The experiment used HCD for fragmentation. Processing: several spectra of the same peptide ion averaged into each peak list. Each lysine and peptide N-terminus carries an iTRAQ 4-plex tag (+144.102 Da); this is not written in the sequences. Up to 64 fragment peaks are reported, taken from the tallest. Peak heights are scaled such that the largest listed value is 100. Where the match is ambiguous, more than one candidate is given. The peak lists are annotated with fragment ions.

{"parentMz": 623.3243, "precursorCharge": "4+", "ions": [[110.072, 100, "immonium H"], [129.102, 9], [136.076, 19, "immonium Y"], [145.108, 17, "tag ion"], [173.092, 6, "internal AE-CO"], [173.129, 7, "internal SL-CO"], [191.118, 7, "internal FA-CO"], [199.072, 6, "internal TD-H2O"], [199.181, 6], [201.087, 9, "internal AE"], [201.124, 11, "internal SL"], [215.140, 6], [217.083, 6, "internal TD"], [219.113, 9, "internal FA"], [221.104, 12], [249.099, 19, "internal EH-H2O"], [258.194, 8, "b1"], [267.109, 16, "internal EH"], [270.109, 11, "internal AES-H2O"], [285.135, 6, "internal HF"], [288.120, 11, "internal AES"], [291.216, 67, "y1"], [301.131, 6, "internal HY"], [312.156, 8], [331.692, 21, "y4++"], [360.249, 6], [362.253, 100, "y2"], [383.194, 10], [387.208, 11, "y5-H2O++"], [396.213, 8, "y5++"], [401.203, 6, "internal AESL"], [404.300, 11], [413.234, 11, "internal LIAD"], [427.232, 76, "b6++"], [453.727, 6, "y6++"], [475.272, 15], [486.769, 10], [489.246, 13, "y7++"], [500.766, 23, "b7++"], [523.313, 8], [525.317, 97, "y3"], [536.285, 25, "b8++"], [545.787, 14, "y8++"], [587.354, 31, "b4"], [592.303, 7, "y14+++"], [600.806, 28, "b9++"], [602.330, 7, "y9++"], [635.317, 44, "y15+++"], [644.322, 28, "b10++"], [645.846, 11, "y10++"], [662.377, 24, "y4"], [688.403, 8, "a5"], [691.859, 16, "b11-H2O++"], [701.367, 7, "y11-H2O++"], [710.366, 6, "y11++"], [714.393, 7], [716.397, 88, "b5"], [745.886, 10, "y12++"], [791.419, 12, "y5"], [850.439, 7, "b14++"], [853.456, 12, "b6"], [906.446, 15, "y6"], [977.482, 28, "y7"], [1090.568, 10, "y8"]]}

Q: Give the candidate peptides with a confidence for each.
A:
1. ITDLEHFAESLIADEHYAK [very strong]

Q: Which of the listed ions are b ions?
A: b1, b4, b5, b6, b7, b8, b9, b10 and b14.

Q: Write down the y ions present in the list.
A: y1, y2, y3, y4, y5, y6, y7, y8, y9, y10, y11, y12, y14 and y15.